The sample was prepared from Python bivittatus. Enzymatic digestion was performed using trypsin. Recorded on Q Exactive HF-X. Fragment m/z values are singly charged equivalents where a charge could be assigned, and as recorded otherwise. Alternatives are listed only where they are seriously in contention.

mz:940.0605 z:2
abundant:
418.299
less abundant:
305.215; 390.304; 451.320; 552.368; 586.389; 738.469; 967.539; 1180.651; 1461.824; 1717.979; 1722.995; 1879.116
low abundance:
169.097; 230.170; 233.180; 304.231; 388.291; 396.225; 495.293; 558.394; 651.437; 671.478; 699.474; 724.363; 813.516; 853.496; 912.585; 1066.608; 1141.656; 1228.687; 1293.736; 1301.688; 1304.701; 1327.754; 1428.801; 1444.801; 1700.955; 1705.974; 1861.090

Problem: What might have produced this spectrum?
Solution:
1) (tmtpro)-LPAINVNDSVTK(tmtpro) (99%)

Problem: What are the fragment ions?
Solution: 169.097 (internal PA), 305.215 (tag ion), 390.304 (a1+), 396.225 (internal PAIN), 418.299 (b1+), 451.320 (y1+), 495.293 (internal PAINV), 552.368 (y2+), 558.394 (a3+), 586.389 (b3+), 651.437 (y3+), 671.478 (a4+), 699.474 (b4+), 738.469 (y4+), 813.516 (b5+), 853.496 (y5+), 912.585 (b6+), 967.539 (y6+), 1066.608 (y7+), 1141.656 (b8+), 1180.651 (y8+), 1228.687 (b9+), 1293.736 (y9+), 1327.754 (b10+), 1428.801 (b11+), 1444.801 (y11-NH3+), 1461.824 (y11+), 1879.116 (parent+)